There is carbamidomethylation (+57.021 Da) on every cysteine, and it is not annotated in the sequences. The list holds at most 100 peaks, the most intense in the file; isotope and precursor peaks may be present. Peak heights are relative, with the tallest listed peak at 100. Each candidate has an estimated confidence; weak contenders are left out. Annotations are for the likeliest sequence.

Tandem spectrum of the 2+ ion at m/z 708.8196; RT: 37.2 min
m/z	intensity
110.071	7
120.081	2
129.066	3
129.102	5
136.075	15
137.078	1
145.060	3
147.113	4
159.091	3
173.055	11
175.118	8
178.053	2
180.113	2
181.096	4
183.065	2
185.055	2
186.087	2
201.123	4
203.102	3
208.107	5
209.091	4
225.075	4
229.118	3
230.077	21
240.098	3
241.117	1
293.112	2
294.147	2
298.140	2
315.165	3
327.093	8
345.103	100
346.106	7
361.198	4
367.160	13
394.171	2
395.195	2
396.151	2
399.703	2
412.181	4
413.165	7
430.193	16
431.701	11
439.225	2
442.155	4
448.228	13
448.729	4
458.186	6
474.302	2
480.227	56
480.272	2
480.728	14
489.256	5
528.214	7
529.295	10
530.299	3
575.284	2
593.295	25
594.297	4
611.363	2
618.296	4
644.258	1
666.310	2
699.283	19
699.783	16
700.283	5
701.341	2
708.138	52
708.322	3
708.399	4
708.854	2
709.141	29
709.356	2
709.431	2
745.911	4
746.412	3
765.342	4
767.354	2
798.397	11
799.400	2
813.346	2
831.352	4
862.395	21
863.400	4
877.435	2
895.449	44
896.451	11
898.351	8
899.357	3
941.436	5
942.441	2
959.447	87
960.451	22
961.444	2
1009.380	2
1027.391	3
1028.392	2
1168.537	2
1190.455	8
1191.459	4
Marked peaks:
mz,ion
147.113,y1 +K
294.147,y2 +M(+15.99)
395.195,y3 +T
593.295,y5 +PT
765.342,y7 +GD
862.395,y8 +P
431.701,y8++
959.447,y9 +P
480.227,y9++
173.055,b2 +DG
230.077,b3 +G
345.103,b4 +D
458.186,b5 +I
129.102,y1-H2O
529.295,y5-CH4SO
575.284,y5-H2O
701.341,y7-CH4SO
798.397,y8-CH4SO
399.703,y8-CH4SO++
895.449,y9-CH4SO
941.436,y9-H2O
448.228,y9-CH4SO++
327.093,b4-H2O
145.060,a2
430.193,a5
201.123,internal-DI-CO
203.102,internal-TT
229.118,internal-DI
367.160,internal-PPGD
346.106,b4 13C
448.729,y9-CH4SO++ 13C
480.728,y9++ 13C
530.299,y5-CH4SO 13C
594.297,y5 13C
799.400,y8-CH4SO 13C
863.400,y8 13C
896.451,y9-CH4SO 13C
942.441,y9-H2O 13C
960.451,y9 13C
Sequence: DGGDIPPGDPTTM(+15.99)K
Confidence: 0.99
Molecular formula: C58H93N15O24S; Monoisotopic mass: 1415.6239 Da; Precursor mass error: +0.6 ppm; Share of listed intensity explained: 65%; Order not shown by the fragments: D1-G2, G8-D9, P10-T11

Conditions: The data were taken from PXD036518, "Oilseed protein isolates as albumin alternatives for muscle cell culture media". Sample details: organism: Brassica napus; material: rapeseed protein isolate; extract: alkaline extraction, acid precipitation, soluble at pH 7.2, ultrafiltration 3 kDa. Digestion protease: trypsin. How were the spectra acquired? On Orbitrap Exploris 480, using HCD.